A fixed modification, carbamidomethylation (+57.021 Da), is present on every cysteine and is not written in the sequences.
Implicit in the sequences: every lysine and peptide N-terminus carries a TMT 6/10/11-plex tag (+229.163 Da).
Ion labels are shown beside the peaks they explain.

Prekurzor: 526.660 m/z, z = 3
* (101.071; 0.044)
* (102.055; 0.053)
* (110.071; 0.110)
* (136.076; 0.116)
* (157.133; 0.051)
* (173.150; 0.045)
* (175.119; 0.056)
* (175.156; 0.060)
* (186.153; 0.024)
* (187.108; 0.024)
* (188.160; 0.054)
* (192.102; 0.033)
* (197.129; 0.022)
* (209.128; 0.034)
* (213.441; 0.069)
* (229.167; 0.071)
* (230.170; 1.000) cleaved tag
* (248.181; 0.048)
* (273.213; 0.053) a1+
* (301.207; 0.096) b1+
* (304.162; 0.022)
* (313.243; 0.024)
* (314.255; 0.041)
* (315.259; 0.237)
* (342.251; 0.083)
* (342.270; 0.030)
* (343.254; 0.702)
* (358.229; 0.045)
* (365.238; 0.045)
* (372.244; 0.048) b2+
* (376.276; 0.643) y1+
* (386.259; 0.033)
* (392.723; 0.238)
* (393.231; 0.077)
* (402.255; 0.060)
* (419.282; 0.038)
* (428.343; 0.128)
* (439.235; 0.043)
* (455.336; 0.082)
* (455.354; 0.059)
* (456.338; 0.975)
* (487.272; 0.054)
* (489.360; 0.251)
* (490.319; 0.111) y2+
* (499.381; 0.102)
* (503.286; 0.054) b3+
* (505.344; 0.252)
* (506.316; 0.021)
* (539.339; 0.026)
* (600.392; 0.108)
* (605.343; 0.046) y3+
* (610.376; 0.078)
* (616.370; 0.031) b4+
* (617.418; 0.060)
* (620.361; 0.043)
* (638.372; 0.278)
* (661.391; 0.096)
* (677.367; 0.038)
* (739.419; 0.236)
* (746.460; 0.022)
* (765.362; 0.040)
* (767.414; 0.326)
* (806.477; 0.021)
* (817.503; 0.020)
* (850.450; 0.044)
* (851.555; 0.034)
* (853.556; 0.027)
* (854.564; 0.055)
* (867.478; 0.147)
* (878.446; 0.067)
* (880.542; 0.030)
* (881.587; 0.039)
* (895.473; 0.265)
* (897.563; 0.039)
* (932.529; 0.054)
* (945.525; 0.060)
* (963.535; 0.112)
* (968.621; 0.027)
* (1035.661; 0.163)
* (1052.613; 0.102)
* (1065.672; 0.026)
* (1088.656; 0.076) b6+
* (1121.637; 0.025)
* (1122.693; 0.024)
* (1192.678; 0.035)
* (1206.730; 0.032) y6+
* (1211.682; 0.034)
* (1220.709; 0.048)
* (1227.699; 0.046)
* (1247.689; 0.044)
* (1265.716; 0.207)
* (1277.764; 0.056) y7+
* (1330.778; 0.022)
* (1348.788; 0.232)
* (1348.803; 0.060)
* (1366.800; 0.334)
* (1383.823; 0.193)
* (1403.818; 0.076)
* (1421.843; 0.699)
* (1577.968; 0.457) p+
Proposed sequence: AAMLKDNK
Estimated confidence: 90%
Mods: only the fixed ones | Explained intensity: 22% | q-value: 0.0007 | Measured neutral mass: 1576.958 Da | Residues whose order the peaks leave open: none

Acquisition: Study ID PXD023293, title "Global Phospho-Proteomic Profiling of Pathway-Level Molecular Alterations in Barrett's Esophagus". In terms of species, the sample is from Homo sapiens. The sample: material: esophageal biopsy; multiplexed: Barrett's esophagus, paired adjacent normal and non-Barrett's control biopsies. The protease used was trypsin. The mass spectrometer used for acquisition was Q Exactive HF-X. These are deconvoluted peaks, so an ion of higher charge, the precursor included, can appear at its 1+ m/z.